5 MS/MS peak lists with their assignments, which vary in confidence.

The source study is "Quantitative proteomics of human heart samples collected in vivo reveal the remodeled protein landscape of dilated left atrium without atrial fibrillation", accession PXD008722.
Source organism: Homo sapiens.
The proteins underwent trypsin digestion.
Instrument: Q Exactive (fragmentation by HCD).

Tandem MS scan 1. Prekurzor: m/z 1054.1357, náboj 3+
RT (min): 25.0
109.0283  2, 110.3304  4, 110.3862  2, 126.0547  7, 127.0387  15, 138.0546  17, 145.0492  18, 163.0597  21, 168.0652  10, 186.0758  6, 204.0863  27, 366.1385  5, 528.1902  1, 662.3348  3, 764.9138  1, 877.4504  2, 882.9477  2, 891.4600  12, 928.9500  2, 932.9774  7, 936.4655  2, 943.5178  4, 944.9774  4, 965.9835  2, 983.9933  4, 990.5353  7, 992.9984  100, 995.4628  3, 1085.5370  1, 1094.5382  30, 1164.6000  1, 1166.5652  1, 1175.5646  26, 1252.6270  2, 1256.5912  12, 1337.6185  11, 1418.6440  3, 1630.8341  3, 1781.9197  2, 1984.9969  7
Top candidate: TN[+1378.4757]VSKFDLPNREAYK
Confidence: fairly high
Molecular formula: C131H210N24O65 | Precursor mass error: -0.4 ppm | Protein: Sarcalumenin (SRL, Q86TD4)
Peak assignments:
992.9984 Y1^2+
1094.5382 Y2^2+
204.0863 oxonium HexNAc
1175.5646 Y3^2+
138.0546 oxonium HexNAc fragment
891.4600 Y0^2+
1256.5912 Y4^2+
1337.6185 Y5^2+
168.0652 oxonium HexNAc-2H2O
1984.9969 Y1
990.5353 y8
186.0758 oxonium HexNAc-H2O
366.1385 oxonium HexHexNAc
662.3348 Y1^3+
877.4504 y7
1252.6270 y10
1781.9197 Y0
528.1902 oxonium Hex2HexNAc

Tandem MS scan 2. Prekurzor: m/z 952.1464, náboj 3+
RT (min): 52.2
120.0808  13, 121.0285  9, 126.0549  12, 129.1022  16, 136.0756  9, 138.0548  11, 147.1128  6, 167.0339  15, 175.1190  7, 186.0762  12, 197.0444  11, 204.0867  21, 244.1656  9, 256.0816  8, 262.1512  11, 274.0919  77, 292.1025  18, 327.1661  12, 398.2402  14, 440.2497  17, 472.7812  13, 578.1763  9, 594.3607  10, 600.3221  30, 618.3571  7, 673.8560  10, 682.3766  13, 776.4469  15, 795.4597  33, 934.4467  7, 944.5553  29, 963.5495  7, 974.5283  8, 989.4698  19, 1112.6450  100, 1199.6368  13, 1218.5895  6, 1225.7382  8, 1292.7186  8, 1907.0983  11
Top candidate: ILEPT[+947.3230]QIPAPGPVPVPGPK
Confidence: fairly high
Molecular formula: C126H204N24O50 | Precursor mass error: +0.5 ppm | Protein: Isoform 1 of Ecto-ADP-ribosyltransferase 3 (ART3, Q13508-2)
Peak assignments:
1112.6450 y12
274.0919 oxonium NeuAc-H2O
795.4597 b7
944.5553 y10
204.0867 oxonium HexNAc
292.1025 oxonium NeuAc
440.2497 internal-PTQI
129.1022 y1-H2O
776.4469 y16^2+
398.2402 y4
472.7812 y10^2+
682.3766 b6
186.0762 oxonium HexNAc-H2O
327.1661 internal-PTQ
1907.0983 Y0
138.0548 oxonium HexNAc fragment
594.3607 y6
244.1656 y2
1225.7382 y13
963.5495 b9
147.1128 y1

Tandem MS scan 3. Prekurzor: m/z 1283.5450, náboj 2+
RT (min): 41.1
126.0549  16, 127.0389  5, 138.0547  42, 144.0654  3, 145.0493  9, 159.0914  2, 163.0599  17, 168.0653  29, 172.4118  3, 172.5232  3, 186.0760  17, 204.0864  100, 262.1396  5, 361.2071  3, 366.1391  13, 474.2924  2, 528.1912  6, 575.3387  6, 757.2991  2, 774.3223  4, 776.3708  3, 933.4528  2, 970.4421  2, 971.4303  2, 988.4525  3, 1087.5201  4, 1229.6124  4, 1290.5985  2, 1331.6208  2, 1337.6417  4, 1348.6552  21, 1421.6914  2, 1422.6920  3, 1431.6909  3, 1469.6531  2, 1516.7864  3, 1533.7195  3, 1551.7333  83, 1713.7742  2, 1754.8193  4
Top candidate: VDWC[+57.0215]N[+1216.4229]VTLVDK picked at isotope +1
Confidence: fairly high
Molecular formula: C105H169N17O54S | Protein: Alpha-sarcoglycan (SGCA, Q16586)
Peak assignments:
204.0864 oxonium HexNAc
1551.7333 Y1
138.0547 oxonium HexNAc fragment
168.0653 oxonium HexNAc-2H2O
1348.6552 Y0
186.0760 oxonium HexNAc-H2O
366.1391 oxonium HexHexNAc
575.3387 y5
528.1912 oxonium Hex2HexNAc
262.1396 y2
1754.8193 Y2
774.3223 b6
1087.5201 b9
144.0654 oxonium HexNAc fragment
988.4525 b8
361.2071 y3
776.3708 Y1^2+
757.2991 b6-NH3
474.2924 y4
971.4303 b8-NH3
970.4421 b8-H2O
159.0914 imm(W)

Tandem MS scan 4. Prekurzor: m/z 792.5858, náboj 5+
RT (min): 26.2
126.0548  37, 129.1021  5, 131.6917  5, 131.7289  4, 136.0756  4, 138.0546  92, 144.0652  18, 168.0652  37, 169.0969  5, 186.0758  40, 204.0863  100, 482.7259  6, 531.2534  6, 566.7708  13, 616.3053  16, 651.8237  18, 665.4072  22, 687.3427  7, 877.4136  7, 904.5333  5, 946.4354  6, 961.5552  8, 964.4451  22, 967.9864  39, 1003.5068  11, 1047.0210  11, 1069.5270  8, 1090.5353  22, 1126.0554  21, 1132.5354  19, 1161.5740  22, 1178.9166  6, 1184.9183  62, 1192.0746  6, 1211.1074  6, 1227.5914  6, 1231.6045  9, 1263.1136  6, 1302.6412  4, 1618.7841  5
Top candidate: no peptide assigned

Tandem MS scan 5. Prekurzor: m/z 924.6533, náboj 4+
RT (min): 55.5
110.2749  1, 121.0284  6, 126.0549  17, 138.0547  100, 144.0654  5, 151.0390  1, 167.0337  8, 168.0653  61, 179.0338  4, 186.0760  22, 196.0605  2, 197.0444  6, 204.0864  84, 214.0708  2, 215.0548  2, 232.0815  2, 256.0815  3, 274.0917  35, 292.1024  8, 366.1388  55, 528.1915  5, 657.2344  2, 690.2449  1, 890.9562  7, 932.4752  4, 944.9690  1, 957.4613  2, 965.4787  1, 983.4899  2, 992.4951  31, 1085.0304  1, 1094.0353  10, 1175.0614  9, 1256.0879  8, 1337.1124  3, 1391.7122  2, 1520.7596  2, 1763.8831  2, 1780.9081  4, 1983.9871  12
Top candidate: unknown